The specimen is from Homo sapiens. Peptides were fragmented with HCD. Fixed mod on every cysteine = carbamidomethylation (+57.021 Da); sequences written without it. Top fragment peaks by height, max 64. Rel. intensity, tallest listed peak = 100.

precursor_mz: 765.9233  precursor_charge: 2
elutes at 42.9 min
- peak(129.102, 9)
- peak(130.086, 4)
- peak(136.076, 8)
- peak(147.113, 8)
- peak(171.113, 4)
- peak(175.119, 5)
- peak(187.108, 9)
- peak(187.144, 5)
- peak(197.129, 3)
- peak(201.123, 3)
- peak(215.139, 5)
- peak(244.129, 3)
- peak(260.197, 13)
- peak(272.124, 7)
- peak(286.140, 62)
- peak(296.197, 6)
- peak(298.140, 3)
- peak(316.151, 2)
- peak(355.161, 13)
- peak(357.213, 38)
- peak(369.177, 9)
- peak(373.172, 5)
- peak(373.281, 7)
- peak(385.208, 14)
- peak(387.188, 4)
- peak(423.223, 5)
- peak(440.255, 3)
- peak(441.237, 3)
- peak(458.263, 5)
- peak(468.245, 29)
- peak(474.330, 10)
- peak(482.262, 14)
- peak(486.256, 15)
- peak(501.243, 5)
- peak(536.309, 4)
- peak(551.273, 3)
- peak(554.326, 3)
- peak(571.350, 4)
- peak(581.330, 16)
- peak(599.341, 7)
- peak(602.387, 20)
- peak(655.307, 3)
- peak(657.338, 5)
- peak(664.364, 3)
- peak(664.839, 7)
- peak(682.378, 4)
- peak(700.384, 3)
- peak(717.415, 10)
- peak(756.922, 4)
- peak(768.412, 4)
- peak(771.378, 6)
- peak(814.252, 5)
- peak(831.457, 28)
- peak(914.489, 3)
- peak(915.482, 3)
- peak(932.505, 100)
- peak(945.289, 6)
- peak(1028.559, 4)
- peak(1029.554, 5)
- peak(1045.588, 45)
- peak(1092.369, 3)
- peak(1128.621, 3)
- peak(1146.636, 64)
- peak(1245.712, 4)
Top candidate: IGDVTITNDGATILK [confident]
Mods: none
Chemical formula: C66H115N17O24
Theoretical neutral mass: 1529.8301 Da
Precursor error: +1.3 ppm
Cleavages seen: 12 of 14
Measured neutral mass: 1529.832 Da
Order not shown by the fragments: I1-G2, G10-A11
Peak assignments:
| m/z | ion |
|---|---|
| 147.113 | y1 |
| 260.197 | y2 |
| 373.281 | y3 |
| 474.330 | y4 |
| 602.387 | y6 |
| 717.415 | y7 |
| 831.457 | y8 |
| 932.505 | y9 |
| 1045.588 | y10 |
| 1146.636 | y11 |
| 1245.712 | y12 |
| 171.113 | b2 |
| 286.140 | b3 |
| 385.208 | b4 |
| 486.256 | b5 |
| 599.341 | b6 |
| 700.384 | b7 |
| 129.102 | y1-H2O |
| 130.086 | y1-NH3 |
| 914.489 | y9-H2O |
| 915.482 | y9-NH3 |
| 1028.559 | y10-NH3 |
| 1128.621 | y11-H2O |
| 468.245 | b5-H2O |
| 581.330 | b6-H2O |
| 682.378 | b7-H2O |
| 357.213 | a4 |
| 458.263 | a5 |
| 756.922 | precursor-H2O^2+ |
| 187.144 | internal TI-CO |
| 197.129 | internal TI-H2O |
| 201.123 | internal VT |
| 215.139 | internal TI |
| 272.124 | internal GDV |
| 298.140 | internal DVT-H2O |
| 316.151 | internal DVT |
| 373.172 | internal GDVT |
| 1029.554 | y10-NH3 isotope |